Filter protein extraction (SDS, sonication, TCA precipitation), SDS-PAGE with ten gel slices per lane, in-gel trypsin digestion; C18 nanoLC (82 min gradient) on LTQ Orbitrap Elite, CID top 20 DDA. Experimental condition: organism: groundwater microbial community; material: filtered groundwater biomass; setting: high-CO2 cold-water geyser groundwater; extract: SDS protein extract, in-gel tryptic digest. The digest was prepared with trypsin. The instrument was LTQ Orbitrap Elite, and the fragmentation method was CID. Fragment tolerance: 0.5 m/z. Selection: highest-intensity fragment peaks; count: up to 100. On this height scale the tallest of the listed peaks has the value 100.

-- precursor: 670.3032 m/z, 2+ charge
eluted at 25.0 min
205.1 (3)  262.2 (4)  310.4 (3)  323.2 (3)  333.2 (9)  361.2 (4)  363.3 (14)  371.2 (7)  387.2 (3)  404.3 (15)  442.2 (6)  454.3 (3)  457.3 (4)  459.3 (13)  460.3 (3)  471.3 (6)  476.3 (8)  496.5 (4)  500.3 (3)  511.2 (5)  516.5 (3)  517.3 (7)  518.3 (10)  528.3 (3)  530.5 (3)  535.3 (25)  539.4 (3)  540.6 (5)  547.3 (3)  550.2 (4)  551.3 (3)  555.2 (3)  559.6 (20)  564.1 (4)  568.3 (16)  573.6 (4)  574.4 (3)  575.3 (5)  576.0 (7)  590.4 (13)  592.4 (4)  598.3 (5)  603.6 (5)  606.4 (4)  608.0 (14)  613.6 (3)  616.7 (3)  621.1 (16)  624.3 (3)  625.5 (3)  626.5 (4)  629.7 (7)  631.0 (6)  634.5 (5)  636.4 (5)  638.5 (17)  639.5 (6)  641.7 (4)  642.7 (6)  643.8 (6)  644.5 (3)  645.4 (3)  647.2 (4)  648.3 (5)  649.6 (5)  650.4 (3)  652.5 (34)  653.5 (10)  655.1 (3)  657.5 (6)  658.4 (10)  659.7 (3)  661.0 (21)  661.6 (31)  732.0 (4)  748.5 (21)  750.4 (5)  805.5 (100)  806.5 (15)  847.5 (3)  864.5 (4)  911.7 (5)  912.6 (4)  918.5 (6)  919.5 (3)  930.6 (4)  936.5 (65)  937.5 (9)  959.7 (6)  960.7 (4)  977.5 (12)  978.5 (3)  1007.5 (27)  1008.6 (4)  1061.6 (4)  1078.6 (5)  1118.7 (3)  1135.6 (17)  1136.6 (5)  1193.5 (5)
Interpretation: GM[+15.9949]QAMGSANLTDK [0.99]
Molecular formula: C52H90N16O21S2; Explained intensity: 59%; Bonds covered: 10 of 12; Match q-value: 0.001; Observed mass: 1338.592 Da; Residues whose order the peaks leave open: G1-M2, S7-A8
Identified fragments: 262.2: y2 +DK, 363.3: y3 +T, 476.3: y4 +L, 590.4: y5 +N, 748.5: y7 +SA, 805.5: y8 +G, 936.5: y9 +M, 1007.5: y10 +A, 1135.6: y11 +Q, 568.3: y11++, 205.1: b2 +GM[+15.9949], 333.2: b3 +Q, 404.3: b4 +A, 535.3: b5 +M, 592.4: b6 +G, 750.4: b8 +SA, 864.5: b9 +N, 977.5: b10 +L, 1078.6: b11 +T, 1193.5: b12 +D, 459.3: y4-NH3, 918.5: y9-H2O, 559.6: y11-H2O++, 387.2: b4-NH3, 517.3: b5-H2O, 518.3: b5-NH3, 575.3: b6-NH3, 847.5: b9-NH3, 1061.6: b11-NH3, 661.6: precursor-H2O++, 460.3: y4-NH3 M+1, 806.5: y8 M+1, 937.5: y9 M+1, 978.5: b10 M+1, 1008.6: y10 M+1, 1136.6: y11 M+1